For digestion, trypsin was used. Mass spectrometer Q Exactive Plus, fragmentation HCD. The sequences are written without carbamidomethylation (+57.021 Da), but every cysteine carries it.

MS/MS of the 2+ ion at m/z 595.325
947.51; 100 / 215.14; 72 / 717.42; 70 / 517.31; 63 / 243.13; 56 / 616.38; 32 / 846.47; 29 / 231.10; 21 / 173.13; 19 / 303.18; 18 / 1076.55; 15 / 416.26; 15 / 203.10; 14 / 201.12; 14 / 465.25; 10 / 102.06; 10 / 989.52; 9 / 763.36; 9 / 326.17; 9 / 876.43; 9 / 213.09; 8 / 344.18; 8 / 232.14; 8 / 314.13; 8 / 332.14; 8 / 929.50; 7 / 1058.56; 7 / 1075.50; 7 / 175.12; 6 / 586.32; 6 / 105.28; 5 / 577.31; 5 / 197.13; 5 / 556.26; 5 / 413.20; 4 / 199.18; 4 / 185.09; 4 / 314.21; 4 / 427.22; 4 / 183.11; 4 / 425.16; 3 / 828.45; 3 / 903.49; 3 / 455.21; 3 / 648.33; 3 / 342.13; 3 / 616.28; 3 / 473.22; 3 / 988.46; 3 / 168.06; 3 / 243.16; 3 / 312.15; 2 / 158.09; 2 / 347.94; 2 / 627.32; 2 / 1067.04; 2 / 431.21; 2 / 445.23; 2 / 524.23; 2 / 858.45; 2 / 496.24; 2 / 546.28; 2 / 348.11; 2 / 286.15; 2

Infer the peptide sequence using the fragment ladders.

Given a precursor m/z of 595.325 and a charge of 2+, the neutral mass equals 1188.635 Da.

Beginning at water plus a proton (19.018), read the y ions from the C-terminus:
y1 175.12: +156.10 = R
y2 232.14: +57.02 = G
y3 303.18: +71.04 = A
y4 416.26: +113.08 = L/I
y5 517.31: +101.05 = T
y6 616.38: +99.07 = V
y7 717.42: +101.04 = T
y8 846.47: +129.05 = E
y9 947.51: +101.04 = T
y10 1076.55: +129.04 = E
Remaining mass between the last y ion and MH+: 113.09 = L/I

b-ion series, N-terminus onward, starting at 1.007 (a proton):
b2 243.13: +242.12 = possibly E + L/I, or K + N
b3 344.18: +101.05 = T
b4 473.22: +129.04 = E

Answer: the peptide is LETETVTLAGR, with calculated mass 1188.635 Da. Caveat: nothing in these steps tells L from I.

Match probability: 99%
Peak labels: {"175.12": "y1", "232.14": "y2", "303.18": "y3", "416.26": "y4", "517.31": "y5", "616.38": "y6", "717.42": "y7", "846.47": "y8", "947.51": "y9", "1076.55": "y10", "243.13": "b2", "344.18": "b3", "473.22": "b4", "158.09": "y1-NH3", "286.15": "y3-NH3", "929.50": "y9-H2O", "465.25": "y9-H2O++", "326.17": "b3-H2O", "455.21": "b4-H2O", "556.26": "b5-H2O", "215.14": "a2", "445.23": "a4", "586.32": "p-H2O++", "173.13": "int TV-CO", "183.11": "int TV-H2O", "201.12": "int TV", "203.10": "int ET-CO", "213.09": "int ET-H2O", "231.10": "int ET", "314.13": "int TET-H2O", "314.21": "int VTL", "332.14": "int TET", "431.21": "int TETV", "102.06": "imm(E)"}